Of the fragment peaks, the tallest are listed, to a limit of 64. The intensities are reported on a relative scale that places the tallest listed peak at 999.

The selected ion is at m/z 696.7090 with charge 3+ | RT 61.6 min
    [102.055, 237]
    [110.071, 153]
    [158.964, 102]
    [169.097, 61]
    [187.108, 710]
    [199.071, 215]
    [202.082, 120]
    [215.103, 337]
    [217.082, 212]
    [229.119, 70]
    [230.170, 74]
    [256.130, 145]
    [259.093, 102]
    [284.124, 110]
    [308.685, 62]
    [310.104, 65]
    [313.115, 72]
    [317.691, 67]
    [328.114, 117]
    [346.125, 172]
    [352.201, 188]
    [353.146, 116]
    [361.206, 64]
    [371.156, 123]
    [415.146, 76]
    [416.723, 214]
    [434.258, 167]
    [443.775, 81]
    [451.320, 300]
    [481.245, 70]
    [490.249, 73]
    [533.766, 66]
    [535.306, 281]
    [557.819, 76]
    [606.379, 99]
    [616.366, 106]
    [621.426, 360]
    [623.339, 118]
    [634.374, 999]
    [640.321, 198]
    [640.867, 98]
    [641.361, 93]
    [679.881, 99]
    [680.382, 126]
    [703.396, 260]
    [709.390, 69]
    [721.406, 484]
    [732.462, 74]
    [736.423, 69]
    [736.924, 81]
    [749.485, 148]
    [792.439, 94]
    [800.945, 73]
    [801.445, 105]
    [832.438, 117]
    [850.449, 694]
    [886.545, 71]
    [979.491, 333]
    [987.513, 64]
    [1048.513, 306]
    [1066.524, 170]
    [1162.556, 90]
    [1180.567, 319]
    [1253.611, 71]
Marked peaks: 451.32 y1; 621.43 y3; 749.49 y4; 886.55 y5; 443.78 y5(2+); 557.82 y7(2+); 623.34 y8(2+); 679.88 y9(2+); 736.42 y10(2+); 800.95 y11(2+); 215.10 b2; 732.46 y4-NH3; 792.44 y11-NH3(2+); 284.12 b3-H2O; 371.16 b4-H2O; 187.11 a2; 102.06 Imm-E; 110.07 Imm-H; 680.38 y9(2+) 13C; 736.92 y10(2+) 13C; 801.45 y11(2+) 13C
Hits:
1) DVSSVELLMNNHQGIK[TMTpro]: very high, 99%
Modifications: a TMTpro tag on K16
Formula: C83[13C]7H151N23[15N]2O29S
Cleavages seen: 10 of 15
From protein: Spectrin beta chain, non-erythrocytic 1 (Sptbn1, Q62261)
Taxon: Mus musculus
Stretches of unproven order: D1-V2, S3-V5, G14-I15

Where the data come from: The sample was taken from Mus musculus. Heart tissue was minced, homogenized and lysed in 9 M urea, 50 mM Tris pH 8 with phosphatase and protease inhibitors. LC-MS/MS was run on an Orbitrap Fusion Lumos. The sample: material: heart. For digestion, trypsin was used. Acquired on Orbitrap Fusion Lumos with HCD.